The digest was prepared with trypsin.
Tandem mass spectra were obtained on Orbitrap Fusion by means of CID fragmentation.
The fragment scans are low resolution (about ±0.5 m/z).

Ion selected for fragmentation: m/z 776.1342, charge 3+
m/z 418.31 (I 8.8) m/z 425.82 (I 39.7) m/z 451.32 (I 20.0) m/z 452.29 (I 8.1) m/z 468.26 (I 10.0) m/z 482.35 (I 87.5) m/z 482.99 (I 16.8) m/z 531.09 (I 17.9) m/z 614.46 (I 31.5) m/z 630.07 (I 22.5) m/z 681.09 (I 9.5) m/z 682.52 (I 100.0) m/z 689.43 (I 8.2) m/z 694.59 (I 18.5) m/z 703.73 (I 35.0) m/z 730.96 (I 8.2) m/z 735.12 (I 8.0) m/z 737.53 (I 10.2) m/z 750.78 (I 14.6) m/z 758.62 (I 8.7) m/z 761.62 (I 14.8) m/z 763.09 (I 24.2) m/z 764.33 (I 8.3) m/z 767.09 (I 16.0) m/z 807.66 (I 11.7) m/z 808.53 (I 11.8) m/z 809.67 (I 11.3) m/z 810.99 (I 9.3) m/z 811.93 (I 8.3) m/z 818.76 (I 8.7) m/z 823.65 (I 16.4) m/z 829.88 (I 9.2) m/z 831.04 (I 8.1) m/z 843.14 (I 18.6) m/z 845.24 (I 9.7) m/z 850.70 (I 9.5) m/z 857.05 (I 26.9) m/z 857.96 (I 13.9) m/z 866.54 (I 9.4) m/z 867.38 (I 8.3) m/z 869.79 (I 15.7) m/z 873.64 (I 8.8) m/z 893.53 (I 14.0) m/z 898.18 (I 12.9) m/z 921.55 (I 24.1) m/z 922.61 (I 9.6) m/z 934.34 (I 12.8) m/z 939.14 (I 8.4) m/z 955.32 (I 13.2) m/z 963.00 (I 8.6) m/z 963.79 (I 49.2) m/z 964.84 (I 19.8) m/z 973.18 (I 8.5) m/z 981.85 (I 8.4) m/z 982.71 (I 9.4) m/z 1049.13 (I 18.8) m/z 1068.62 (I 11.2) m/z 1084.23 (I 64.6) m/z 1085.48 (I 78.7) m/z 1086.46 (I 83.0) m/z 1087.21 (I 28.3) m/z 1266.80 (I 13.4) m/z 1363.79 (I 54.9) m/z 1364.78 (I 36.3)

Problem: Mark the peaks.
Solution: 451.32 y1, 614.46 y2, 921.55 y4, 1068.62 y5, 1266.80 y7, 1363.79 y8, 682.52 y8++, 955.32 y10++, 418.31 b1, 850.70 b2, 425.82 b2++, 963.79 b3, 482.35 b3++, 531.09 b4++, 630.07 b6++, 703.73 b7++, 857.05 b9++, 694.59 b7-H2O++, 452.29 y1 isotope, 922.61 y4 isotope, 964.84 b3 isotope, 1364.78 y8 isotope

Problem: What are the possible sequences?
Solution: (+304.21)-LK(+304.21)LPPTFFC(+57.02)YK(+304.21) (confidence 99%)

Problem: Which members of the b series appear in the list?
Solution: b1, b2, b3, b4, b6, b7 and b9.

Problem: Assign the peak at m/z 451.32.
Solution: The peak at m/z 451.32 comes from y1, that is, the last residue (K), charge 1+.